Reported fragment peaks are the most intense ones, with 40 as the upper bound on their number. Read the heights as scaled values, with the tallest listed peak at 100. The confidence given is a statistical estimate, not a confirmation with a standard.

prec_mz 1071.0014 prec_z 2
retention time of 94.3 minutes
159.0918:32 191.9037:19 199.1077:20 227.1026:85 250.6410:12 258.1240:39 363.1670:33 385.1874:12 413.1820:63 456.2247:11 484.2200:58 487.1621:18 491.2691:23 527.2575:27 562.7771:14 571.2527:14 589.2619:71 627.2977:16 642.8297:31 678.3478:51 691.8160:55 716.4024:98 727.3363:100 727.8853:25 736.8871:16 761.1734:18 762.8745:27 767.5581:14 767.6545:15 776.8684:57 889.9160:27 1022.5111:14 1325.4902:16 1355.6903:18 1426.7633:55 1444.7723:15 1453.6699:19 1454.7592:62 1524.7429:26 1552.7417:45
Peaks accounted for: y3+ 363.1670 | y5+ 589.2619 | b8++ 562.7771 | b9++ 627.2977 | b10++ 691.8160 | b11+ 1453.6699 | b11++ 727.3363 | b12+ 1552.7417 | b12++ 776.8684 | b14++ 889.9160 | y5-H2O+ 571.2527 | b4-H3PO4+ 716.4024 | b10-H3PO4++ 642.8297 | b11-H3PO4+ 1355.6903 | b11-H3PO4++ 678.3478 | b12-H3PO4+ 1454.7592 | b12-H3PO4++ 727.8853 | a12+ 1524.7429 | internal PE-CO 199.1077 | internal PE 227.1026 | internal WA 258.1240 | internal PEW 413.1820 | internal PEWA 484.2200 | W immonium 159.0918
First choice: (tmtpro)-DRAS(ph)PAAAEEAVPEWAS (0.90)
Modifications: a TMTpro tag on the N-terminus and phosphorylation on S4; Calculated mass: 2139.9799 Da; Error: +3.9 ppm; Cleavages seen: 6 of 16; Species: Mus musculus

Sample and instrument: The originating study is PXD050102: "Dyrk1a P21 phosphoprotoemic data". Sample source (organism): Mus musculus. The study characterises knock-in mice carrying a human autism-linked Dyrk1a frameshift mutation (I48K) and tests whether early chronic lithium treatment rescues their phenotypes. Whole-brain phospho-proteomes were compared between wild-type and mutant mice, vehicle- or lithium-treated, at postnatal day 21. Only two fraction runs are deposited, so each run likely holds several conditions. The sample: material: whole brain; time: postnatal day 21; extract: phosphopeptide immunoaffinity enrichment. Digestion protease: trypsin. Acquired on Orbitrap Fusion with HCD.